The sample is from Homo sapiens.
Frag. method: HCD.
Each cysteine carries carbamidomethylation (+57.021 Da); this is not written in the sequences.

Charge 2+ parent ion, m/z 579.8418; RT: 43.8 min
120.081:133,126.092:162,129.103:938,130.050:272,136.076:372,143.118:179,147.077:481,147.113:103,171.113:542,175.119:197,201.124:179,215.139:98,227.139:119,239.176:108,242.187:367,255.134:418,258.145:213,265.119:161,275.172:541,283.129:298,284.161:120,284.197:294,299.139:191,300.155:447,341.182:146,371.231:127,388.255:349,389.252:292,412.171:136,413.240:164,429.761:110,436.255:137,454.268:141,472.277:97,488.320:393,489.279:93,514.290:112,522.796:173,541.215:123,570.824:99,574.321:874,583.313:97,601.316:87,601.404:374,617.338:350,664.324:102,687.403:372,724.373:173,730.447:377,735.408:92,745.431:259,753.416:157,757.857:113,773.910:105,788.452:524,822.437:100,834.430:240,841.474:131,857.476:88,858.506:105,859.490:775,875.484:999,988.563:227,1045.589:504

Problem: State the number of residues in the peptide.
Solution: 11 residues long.

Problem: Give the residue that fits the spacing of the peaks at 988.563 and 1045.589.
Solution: Delta = 57.026; match: glycine (G) (residue mass 57.021).

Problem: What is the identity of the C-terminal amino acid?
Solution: Glutamine, Q.

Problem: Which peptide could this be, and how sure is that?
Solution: LGLSTLGELKQ
Estimated confidence: high, 99%

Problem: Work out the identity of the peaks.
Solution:
mz,ion
130.050,y1-NH3
143.118,a2
147.077,y1
171.113,b2
201.124,int(LS)
215.139,int(TL)
242.187,int(LK)
258.145,y2-NH3
275.172,y2
284.197,b3
300.155,int(LGE)
371.231,b4
388.255,y3
413.240,int(LGEL)
454.268,b5-H2O
472.277,b5
514.290,y10-H2O(2+)
574.321,y5
687.403,y6
753.416,b8-H2O
788.452,y7
857.476,y8-H2O
875.484,y8
988.563,y9
1045.589,y10

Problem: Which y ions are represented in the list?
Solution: y1, y2, y3, y5, y6, y7, y8, y9 and y10.